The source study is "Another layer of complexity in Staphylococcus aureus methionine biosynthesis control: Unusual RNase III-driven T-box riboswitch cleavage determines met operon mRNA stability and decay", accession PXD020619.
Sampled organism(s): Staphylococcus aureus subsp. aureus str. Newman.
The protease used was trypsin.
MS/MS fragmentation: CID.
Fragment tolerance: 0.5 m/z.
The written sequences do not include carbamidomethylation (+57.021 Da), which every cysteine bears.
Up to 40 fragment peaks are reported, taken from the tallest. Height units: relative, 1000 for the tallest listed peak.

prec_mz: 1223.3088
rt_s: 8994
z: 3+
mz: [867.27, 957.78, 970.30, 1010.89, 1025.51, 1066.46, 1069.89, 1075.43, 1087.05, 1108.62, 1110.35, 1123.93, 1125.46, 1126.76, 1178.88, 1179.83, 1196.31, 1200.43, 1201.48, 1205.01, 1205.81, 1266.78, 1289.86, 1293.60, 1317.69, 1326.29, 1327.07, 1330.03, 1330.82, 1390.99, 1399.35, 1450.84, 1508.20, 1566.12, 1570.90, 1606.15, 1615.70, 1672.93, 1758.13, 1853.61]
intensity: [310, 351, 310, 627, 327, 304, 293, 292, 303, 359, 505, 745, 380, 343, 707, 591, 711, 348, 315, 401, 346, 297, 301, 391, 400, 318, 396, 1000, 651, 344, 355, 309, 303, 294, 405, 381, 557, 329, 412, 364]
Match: none found
Measured neutral mass: 3666.905 Da